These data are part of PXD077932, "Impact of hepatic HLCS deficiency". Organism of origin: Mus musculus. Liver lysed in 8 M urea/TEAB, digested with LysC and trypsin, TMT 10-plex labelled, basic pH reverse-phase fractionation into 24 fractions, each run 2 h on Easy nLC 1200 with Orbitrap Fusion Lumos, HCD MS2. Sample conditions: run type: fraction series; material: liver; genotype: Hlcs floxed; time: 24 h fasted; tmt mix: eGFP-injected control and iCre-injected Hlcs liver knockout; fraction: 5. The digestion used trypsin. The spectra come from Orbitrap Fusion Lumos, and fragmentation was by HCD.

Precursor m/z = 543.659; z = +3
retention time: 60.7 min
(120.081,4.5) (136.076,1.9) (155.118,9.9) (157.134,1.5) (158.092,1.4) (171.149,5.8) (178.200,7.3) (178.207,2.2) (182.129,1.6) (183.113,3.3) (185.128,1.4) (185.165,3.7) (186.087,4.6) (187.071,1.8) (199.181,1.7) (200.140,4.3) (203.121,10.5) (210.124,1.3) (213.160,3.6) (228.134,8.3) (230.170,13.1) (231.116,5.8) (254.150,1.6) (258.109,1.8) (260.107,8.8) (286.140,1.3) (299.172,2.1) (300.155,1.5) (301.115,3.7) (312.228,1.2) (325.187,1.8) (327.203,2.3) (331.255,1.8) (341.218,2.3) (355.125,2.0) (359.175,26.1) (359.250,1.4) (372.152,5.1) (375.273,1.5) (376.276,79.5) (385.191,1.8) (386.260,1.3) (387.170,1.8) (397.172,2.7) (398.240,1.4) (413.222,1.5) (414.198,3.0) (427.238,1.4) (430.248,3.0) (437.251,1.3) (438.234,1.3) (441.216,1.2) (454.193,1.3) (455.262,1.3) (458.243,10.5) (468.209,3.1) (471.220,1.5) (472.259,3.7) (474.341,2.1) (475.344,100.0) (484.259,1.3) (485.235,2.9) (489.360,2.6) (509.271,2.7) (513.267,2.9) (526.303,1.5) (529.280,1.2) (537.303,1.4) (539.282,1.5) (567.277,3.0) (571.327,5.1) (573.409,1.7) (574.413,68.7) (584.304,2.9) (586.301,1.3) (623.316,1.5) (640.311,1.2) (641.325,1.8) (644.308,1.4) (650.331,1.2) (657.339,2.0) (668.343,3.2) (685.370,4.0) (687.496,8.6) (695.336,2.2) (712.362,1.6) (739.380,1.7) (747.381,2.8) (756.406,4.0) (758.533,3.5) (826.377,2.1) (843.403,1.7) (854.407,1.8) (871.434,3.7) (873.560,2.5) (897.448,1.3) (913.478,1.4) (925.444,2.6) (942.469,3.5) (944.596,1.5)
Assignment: VMQVLNADAIVVK[TMT6plex], 0.99
Monoisotopic mass: 1627.9534 Da | Matched intensity: 78% | Bond coverage: 11 of 12 | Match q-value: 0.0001 | Taxon: Mus musculus | Precursor neutral mass: 1627.955 Da
Peaks accounted for:
  475.344 y2
  376.276 y1
  574.413 y3
  359.175 b3
  230.170 intact tag
  458.243 b4
  203.121 a2
  260.107 internal-MQ
  687.496 y4
  228.134 internal-QV
  231.116 b2
  372.152 internal-NADA
  571.327 b5
  186.087 internal-NA
  200.140 internal-QV-28
  685.370 b6
  756.406 b7
  301.115 internal-NAD
  185.165 internal-VL-28
  472.259 internal-MQVL
  871.434 b8
  213.160 internal-VL
  942.469 b9
  758.533 y5
  668.343 b6-17
  430.248 a4
  414.198 internal-LNAD
  925.444 b9-17
  873.560 y6
  327.203 internal-VLN
  341.218 internal-QVL
  299.172 internal-LNA
  854.407 b8-17
  258.109 internal-ADA
  187.071 internal-AD
  739.380 b7-17
  944.596 y7
  157.134 internal-AI-28
  300.155 internal-DAI
  185.128 internal-AI
  398.240 internal-VLNA
  158.092 internal-NA-28
  359.250 y1-17
  455.262 internal-QVLN
  441.216 b4-17
  312.228 internal-IVV